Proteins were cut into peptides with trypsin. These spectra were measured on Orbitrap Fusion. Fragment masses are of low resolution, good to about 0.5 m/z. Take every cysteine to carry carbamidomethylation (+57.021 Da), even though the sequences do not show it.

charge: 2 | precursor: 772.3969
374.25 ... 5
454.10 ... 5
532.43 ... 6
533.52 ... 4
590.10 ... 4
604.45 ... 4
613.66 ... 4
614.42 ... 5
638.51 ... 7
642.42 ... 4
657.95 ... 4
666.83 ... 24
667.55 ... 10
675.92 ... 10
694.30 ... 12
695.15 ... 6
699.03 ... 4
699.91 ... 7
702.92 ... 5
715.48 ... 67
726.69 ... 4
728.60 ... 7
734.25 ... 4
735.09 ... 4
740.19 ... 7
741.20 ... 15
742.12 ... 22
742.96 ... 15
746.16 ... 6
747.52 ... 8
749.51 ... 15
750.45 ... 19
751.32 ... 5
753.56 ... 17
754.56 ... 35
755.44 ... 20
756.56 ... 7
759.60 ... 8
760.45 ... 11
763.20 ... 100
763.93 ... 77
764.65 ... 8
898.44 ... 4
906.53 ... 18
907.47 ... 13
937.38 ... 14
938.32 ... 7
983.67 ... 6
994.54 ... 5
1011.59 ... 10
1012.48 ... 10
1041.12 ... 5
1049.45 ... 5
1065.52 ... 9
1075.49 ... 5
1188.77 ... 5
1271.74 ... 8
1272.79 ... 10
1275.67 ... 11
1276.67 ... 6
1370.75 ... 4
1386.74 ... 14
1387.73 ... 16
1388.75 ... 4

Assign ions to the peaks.
y3 +NLK = 374.25, y9 = 937.38, y10 +Q = 1065.52, y12 +PI = 1275.67, y12++ = 638.51, y13++ +G = 666.83, y14++ +P = 715.48, parent-H2O++ = 763.20, y9 isotope = 938.32, y12 isotope = 1276.67

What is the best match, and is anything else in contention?
NPGPIQYSGQGANLK
Chance of being right: 99%

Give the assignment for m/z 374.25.
m/z 374.25 is assigned as y3, that is, the last 3 residues (NLK), charge 1+.